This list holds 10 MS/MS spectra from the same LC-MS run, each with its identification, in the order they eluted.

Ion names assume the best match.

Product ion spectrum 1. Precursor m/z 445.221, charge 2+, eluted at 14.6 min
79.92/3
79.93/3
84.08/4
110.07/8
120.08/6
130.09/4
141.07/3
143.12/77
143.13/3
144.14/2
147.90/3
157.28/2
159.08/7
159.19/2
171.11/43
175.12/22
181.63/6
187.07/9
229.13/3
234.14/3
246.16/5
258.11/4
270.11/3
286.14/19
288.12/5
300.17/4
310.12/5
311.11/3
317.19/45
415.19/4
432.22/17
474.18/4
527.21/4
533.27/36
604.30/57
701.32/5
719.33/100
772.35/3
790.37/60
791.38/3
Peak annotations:
- y1, 175.12
- y2, 246.16
- y3, 317.19
- y4, 432.22
- y5, 533.27
- y6, 604.30
- y7, 719.33
- y8, 790.37
- b2, 171.11
- b3, 286.14
- y2-NH3, 229.13
- y3-NH3, 300.17
- y4-NH3, 415.19
- y7-H2O, 701.32
- y8-H2O, 772.35
- a2, 143.12
- int AD-CO, 159.08
- int AD, 187.07
- int ADA, 258.11
- int DAT-H2O, 270.11
- int DAT, 288.12
Assignment: VADATDAAR 0.99
Modified residues: none
Share of listed intensity explained: 88%

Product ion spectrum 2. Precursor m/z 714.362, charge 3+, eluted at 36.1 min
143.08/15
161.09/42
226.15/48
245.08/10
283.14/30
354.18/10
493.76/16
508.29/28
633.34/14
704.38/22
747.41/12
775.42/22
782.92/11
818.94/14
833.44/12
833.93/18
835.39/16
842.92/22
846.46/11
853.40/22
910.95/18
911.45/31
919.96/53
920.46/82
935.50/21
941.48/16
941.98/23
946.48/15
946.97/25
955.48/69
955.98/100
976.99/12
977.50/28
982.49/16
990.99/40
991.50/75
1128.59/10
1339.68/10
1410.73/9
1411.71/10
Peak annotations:
- y2, 161.09
- y11, 935.50
- b2, 245.08
- b8, 853.40
- b17++, 842.92
- b19++, 919.96
- b20++, 955.48
- b21++, 990.99
- y2-H2O, 143.08
- b8-H2O, 835.39
- b19-H2O++, 910.95
- b19-NH3++, 911.45
- b20-H2O++, 946.48
- int PK, 226.15
- int PGQ, 283.14
- int PGQA, 354.18
- int PKPGQ, 508.29
- b19++ isotope, 920.46
- b20-H2O++ isotope, 946.97
- b20++ isotope, 955.98
- b21++ isotope, 991.50
Assignment: EDTPKPGQPGQAPRPAGPGAAAA 0.90
Modified residues: none
Share of listed intensity explained: 73%

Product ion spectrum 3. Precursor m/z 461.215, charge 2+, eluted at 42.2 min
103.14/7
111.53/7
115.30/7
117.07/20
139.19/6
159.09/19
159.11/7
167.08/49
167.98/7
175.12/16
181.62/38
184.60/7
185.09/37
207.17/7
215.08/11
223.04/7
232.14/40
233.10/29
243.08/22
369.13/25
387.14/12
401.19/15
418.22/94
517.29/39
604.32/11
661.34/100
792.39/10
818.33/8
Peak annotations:
- y1, 175.12
- y2, 232.14
- y3, 418.22
- y4, 517.29
- y5, 604.32
- y6, 661.34
- y7, 792.39
- y3-NH3, 401.19
- b2-H2O, 243.08
- b4-H2O, 387.14
- a2, 233.10
- imm W, 159.09
Assignment: EMGSVWGR 0.99
Modified residues: none
Share of listed intensity explained: 62%

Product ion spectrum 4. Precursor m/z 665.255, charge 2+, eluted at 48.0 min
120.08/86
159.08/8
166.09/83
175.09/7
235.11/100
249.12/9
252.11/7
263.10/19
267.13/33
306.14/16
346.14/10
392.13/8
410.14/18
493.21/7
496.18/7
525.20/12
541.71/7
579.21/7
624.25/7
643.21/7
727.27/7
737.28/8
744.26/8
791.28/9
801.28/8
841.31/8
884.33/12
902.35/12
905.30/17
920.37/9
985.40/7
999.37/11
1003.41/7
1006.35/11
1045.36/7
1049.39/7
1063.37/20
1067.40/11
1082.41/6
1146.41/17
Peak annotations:
- y1, 166.09
- y2, 267.13
- y8, 920.37
- y9, 1067.40
- b2, 263.10
- b3, 410.14
- b6, 791.28
- b7, 905.30
- b8, 1006.35
- b9, 1063.37
- y2-H2O, 249.12
- y3-H2O, 306.14
- y8-H2O, 902.35
- y9-CH4SO, 1003.41
- y9-H2O, 1049.39
- y9-H2O++, 525.20
- b3-CH4SO, 346.14
- b3-H2O, 392.13
- b6-CH4SO, 727.27
- b7-CH4SO, 841.31
- b9-CH4SO, 999.37
- b9-H2O, 1045.36
- b10-H2O, 1146.41
- a2, 235.11
- int TG, 159.08
- int HN, 252.11
- int EDHN, 496.18
- imm F, 120.08
Assignment: DFM[Oxidation]EDHNTGTF 0.99
Modified residues: oxidation on M3
Share of listed intensity explained: 86%

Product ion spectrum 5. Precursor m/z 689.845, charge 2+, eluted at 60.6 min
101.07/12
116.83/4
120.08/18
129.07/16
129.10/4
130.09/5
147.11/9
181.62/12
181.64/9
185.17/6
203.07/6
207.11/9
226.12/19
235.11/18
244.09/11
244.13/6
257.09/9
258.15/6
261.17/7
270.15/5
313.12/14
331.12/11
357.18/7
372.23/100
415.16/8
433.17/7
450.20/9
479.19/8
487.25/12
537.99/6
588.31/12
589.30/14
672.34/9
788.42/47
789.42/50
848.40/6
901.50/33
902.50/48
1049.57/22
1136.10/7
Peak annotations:
- y1, 147.11
- y3, 372.23
- y4, 487.25
- y5, 588.31
- y7, 788.42
- y8, 901.50
- b2, 129.07
- b3, 244.09
- b4, 331.12
- y1-H2O, 129.10
- y1-NH3, 130.09
- y2-NH3, 258.15
- b4-H2O, 313.12
- b7-H2O, 672.34
- a2, 101.07
- int DS, 203.07
- int SF-CO, 207.11
- int PQ, 226.12
- int SF, 235.11
- imm F, 120.08
Assignment: GADSFLVTTDPQK 0.99
Modified residues: none
Share of listed intensity explained: 60%
Protein match: Probable cinnamyl alcohol dehydrogenase 9 (CAD9, P42734)
Residues: 228-240

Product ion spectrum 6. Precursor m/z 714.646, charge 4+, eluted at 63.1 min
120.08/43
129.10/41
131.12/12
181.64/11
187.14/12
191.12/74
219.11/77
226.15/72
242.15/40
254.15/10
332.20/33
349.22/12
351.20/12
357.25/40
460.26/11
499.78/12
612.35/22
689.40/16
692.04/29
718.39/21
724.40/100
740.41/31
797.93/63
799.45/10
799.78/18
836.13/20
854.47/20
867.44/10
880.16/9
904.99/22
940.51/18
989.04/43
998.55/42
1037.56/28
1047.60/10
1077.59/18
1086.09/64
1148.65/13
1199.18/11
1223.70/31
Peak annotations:
- y3, 357.25
- y9, 998.55
- y9++, 499.78
- y11, 1223.70
- y11++, 612.35
- y14++, 740.41
- y15++, 797.93
- y16++, 854.47
- y17++, 904.99
- y18++, 940.51
- y19++, 989.04
- y20++, 1037.56
- y20+++, 692.04
- y21++, 1086.09
- y23+++, 799.45
- b2, 219.11
- b3, 332.20
- b4, 460.26
- b10, 1047.60
- b11, 1148.65
- b14++, 724.40
- y1-H2O, 129.10
- a2, 191.12
- int PK, 226.15
- int LQ, 242.15
- imm F, 120.08
Assignment: AFLQPKPPPATIDANAPKPTGEKEPLK 0.99
Modified residues: none
Share of listed intensity explained: 84%

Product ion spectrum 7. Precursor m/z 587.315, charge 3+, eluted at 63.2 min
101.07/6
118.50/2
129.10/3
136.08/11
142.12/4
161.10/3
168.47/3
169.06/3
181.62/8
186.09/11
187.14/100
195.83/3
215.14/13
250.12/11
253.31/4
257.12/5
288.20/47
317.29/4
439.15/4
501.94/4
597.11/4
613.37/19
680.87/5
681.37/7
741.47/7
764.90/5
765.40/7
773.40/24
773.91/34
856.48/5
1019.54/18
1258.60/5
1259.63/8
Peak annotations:
- y2, 288.20
- y5, 613.37
- y6, 741.47
- y7, 856.48
- y8, 1019.54
- y12++, 680.87
- y14++, 773.40
- b2, 215.14
- y14-NH3++, 764.90
- a2, 187.14
- int GQ, 186.09
- int GQA, 257.12
- imm Q, 101.07
- imm Y, 136.08
- y12++ isotope, 681.37
- y14-NH3++ isotope, 765.40
- y14++ isotope, 773.91
Assignment: TIGQANGVYDKPLDLR 0.90
Modified residues: none
Share of listed intensity explained: 82%

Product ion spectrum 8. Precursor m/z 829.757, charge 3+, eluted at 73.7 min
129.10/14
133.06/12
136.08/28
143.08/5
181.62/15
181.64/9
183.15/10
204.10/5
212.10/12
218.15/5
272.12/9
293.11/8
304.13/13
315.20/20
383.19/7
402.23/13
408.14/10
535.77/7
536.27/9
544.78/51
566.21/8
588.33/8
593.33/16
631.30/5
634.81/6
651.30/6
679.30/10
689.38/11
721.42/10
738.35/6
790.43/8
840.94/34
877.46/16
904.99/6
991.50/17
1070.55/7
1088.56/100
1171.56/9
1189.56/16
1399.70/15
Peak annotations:
- y2, 218.15
- y3, 315.20
- y4, 402.23
- y6, 588.33
- y7, 689.38
- y8, 790.43
- y9, 877.46
- y10, 991.50
- y11, 1088.56
- y11++, 544.78
- y17++, 840.94
- y18++, 904.99
- b5, 566.21
- b6, 679.30
- b11, 1189.56
- b13, 1399.70
- y1-H2O, 129.10
- y11-H2O, 1070.55
- y11-H2O++, 535.77
- y11-NH3++, 536.27
- b3-H2O, 304.13
- b11-H2O, 1171.56
- b12-H2O++, 634.81
- a6, 651.30
- int PN, 212.10
- int YE, 293.11
- int PPTS, 383.19
- int YED, 408.14
- int PPTSPI, 593.33
- imm Y, 136.08
Assignment: ASYEDLKPPTSPIPNSTTSVSPAK 0.99
Modified residues: none
Share of listed intensity explained: 85%

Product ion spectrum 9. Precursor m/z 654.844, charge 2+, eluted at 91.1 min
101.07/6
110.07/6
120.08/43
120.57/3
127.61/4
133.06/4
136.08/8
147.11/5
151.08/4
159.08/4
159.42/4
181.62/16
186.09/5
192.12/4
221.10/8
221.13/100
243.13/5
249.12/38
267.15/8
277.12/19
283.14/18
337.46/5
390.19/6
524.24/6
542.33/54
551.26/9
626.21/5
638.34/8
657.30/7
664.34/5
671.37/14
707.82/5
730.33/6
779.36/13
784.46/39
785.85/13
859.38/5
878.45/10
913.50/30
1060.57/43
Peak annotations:
- y1, 147.11
- y5, 542.33
- y6, 671.37
- y7, 784.46
- y8, 913.50
- y9, 1060.57
- b2, 249.12
- a2, 221.13
- int EL, 243.13
- int FE, 277.12
- int PNA, 283.14
- imm F, 120.08
Assignment: TFFELEPNAIK 0.99
Modified residues: none
Share of listed intensity explained: 69%

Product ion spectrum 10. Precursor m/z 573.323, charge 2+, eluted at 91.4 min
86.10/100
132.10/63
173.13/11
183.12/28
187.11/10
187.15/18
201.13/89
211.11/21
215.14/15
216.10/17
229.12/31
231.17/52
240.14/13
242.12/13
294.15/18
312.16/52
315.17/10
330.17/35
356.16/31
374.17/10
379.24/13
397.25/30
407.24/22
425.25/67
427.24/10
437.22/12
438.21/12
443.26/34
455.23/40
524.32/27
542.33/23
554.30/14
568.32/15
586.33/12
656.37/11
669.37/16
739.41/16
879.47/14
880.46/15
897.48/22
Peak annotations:
- y1, 132.10
- y2, 231.17
- b2, 229.12
- b3, 330.17
- b4, 443.26
- b5, 542.33
- b6, 656.37
- y6-H2O, 586.33
- b2-H2O, 211.11
- b3-H2O, 312.16
- b4-H2O, 425.25
- b5-H2O, 524.32
- b7-H2O, 739.41
- b9-H2O, 897.48
- a2, 201.13
- int TI-CO, 187.15
- int TI, 215.14
- int NT, 216.10
- int VNT, 315.17
- int NTGT, 374.17
- imm L/I, 86.10
Assignment: EVTIVNTGTVL 0.99
Modified residues: none
Share of listed intensity explained: 68%
Protein match: ATP synthase subunit alpha, chloroplastic (atpA, P56757)
Residues: 23-33

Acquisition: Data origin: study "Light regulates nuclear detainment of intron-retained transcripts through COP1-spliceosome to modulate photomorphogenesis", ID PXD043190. In terms of species, the sample is from Arabidopsis thaliana. Enzymatic digestion was performed using trypsin. Mass spectrometer: Orbitrap Fusion. Fragmentation method: HCD.